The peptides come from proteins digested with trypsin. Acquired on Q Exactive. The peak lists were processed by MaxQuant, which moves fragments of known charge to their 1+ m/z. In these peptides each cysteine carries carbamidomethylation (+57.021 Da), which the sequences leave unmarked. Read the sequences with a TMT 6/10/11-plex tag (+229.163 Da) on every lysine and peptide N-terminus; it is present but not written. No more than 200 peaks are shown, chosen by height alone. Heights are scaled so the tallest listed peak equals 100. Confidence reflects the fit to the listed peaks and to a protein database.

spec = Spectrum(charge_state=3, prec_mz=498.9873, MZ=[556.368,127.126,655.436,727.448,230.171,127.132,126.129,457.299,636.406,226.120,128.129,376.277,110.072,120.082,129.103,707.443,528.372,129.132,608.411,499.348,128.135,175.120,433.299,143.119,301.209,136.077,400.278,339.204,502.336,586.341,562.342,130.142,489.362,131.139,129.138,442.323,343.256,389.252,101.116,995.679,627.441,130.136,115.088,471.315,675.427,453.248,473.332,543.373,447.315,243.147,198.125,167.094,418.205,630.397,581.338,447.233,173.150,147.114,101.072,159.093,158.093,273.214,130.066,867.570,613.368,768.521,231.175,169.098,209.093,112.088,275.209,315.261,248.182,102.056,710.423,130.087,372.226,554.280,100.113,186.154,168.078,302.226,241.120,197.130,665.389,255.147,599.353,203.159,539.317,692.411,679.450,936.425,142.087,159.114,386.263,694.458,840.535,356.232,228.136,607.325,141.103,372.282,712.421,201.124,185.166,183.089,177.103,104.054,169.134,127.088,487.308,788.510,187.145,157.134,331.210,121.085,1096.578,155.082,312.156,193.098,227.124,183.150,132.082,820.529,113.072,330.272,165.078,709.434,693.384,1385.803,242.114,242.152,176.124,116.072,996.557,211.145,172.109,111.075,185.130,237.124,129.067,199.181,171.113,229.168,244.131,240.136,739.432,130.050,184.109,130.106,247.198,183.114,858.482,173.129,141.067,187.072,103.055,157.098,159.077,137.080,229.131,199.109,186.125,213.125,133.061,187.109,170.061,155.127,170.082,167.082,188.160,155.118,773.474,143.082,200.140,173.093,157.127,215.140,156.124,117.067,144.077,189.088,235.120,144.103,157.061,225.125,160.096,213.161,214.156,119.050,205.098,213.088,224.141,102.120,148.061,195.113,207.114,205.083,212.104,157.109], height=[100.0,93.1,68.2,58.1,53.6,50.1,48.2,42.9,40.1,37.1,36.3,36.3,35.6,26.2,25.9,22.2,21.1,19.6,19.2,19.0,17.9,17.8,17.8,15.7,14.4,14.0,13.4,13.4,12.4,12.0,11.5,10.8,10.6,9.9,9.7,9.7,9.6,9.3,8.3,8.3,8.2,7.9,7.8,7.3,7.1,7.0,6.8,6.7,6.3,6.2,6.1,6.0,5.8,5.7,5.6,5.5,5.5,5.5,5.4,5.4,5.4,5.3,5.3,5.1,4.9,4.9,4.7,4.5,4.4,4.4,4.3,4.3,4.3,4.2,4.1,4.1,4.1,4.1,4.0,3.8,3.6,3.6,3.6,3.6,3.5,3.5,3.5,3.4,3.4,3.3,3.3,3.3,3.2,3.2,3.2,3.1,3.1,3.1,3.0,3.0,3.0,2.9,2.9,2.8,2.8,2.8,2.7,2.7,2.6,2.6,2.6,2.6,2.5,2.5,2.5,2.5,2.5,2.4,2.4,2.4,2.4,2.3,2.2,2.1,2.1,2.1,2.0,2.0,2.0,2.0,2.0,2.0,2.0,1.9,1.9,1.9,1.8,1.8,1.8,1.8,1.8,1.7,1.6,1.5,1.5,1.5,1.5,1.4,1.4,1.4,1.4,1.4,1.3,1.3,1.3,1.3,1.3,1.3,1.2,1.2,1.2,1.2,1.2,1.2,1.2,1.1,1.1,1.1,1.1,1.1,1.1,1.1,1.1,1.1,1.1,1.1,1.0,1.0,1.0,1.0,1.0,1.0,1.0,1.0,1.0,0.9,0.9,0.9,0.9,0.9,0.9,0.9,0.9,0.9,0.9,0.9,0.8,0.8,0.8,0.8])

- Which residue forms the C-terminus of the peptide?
  Lysine [K].

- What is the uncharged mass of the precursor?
  The expression (m/z − 1.00728) × 3 evaluates to 1493.940 Da.

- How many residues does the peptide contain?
  Length: 10 residues.

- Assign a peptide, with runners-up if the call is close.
  LVGHALIEGK
Confidence: high, 99%

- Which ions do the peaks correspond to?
  y1+ at 376.277, y2+ at 433.299, y3+ at 562.342, y4+ at 675.427, y5+ at 788.510, b1+ at 343.256, b2+ at 442.323, b4+ at 636.406, b5+ at 707.443, b6+ at 820.529, a1+ at 315.261, a4+ at 608.411, a5+ at 679.450, imm. E at 102.056, imm. H at 110.072, tag ion at 230.171, reporter ion at 126.129, reporter ion at 127.126, reporter ion at 127.132, reporter ion at 128.129, reporter ion at 128.135, reporter ion at 129.132, reporter ion at 129.138, reporter ion at 130.136, reporter ion at 130.142, reporter ion at 131.139, imm. H iso1 at 111.075, tag ion iso1 at 231.175